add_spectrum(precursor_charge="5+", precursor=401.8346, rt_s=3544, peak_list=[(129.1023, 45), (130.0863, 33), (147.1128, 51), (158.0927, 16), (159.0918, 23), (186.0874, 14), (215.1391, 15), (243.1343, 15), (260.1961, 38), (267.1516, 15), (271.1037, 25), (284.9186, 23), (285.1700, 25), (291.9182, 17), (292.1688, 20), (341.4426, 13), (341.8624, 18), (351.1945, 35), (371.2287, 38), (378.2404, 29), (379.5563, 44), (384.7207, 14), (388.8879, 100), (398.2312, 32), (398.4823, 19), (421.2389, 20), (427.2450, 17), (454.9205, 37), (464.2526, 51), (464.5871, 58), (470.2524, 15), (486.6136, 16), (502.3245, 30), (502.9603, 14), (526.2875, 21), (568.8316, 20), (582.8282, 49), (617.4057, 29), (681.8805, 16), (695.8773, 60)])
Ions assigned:
- 388.8879: b10+++
- 695.8773: b12++
- 464.5871: b12+++ iso1
- 147.1128: y1+
- 464.2526: b12+++
- 582.8282: b10++
- 129.1023: y1-H2O+
- 371.2287: y3-H2O+
- 260.1961: y2+
- 351.1945: b9+++
- 130.0863: y1-NH3+
- 398.2312: precursor-H2O^5
- 502.3245: y4+
- 526.2875: b9++
- 421.2389: b11+++
- 215.1391: EL-CO internal
- 243.1343: EL internal
- 267.1516: b5++
Plausible peptides:
1. HRAPAPHRQLPELLELK | near certain
PTMs: none | Elemental formula: C90H149N29O23 | Theoretical neutral mass: 2004.1381 Da | Mass error: -0.7 ppm | Matched intensity: 60% | Protein match: Cohesin subunit SA-1 isoform X1 (LOC113498292, A0A7E5W0K6) | Residues: 1003-1019 | Measured neutral mass: 2004.137 Da | Residues whose order the peaks leave open: H1-A5, P6-Q9, L14-E15

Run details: Sample source (organism): Trichoplusia ni. Conditions of this sample: strain: High Five cells; material: purified recombinant human UBR4/KCMF1/CALM1 complex with copurified insect proteins; extract: HisTrap affinity and size-exclusion purification. The peptides result from digestion with trypsin. These are HCD spectra acquired on Orbitrap Exploris 480.